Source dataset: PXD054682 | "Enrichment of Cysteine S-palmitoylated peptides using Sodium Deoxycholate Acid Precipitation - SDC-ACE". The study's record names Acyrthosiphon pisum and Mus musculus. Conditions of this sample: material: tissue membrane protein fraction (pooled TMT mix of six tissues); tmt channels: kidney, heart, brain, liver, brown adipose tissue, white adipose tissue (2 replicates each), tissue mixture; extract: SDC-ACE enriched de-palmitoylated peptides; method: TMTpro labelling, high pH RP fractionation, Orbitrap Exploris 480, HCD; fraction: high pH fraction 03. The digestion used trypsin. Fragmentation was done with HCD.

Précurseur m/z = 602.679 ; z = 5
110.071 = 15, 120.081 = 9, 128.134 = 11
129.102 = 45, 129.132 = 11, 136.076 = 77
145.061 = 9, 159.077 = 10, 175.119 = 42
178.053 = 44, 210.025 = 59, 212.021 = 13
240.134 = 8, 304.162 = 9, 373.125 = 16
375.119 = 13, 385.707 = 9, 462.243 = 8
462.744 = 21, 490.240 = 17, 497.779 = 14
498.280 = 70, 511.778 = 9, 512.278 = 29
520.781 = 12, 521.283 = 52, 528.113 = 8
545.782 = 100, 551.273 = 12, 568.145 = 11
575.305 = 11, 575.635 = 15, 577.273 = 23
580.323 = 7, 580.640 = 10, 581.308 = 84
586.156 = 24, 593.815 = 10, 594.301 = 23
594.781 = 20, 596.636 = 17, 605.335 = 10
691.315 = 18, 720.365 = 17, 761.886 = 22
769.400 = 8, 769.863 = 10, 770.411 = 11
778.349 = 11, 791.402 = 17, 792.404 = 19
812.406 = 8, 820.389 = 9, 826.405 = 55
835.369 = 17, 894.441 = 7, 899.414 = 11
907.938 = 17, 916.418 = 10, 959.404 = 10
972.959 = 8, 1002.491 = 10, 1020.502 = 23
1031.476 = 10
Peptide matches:
1. INKSHISPSRESGEEYESGSGSNSWER	90%
Mods: none
Calculated mass: 3008.3496 Da
Intensity explained: 25%
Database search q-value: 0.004
From protein: Filaggrin-2 (FLG2, Q5D862)
Measured neutral mass: 3008.359 Da
Order not fixed by the main ion series: I1-H5, I6-E14, E17-S20
Peaks accounted for: H immonium at 110.071, Y immonium at 136.076, y1 at 175.119, y2 at 304.162, y3 at 490.240, b15+++ at 551.273, y4 at 577.273, b5 at 580.323, y5 at 691.315, b14++ at 761.886, y6 at 778.349, b15++ at 826.405, y7 at 835.369, b16++ at 907.938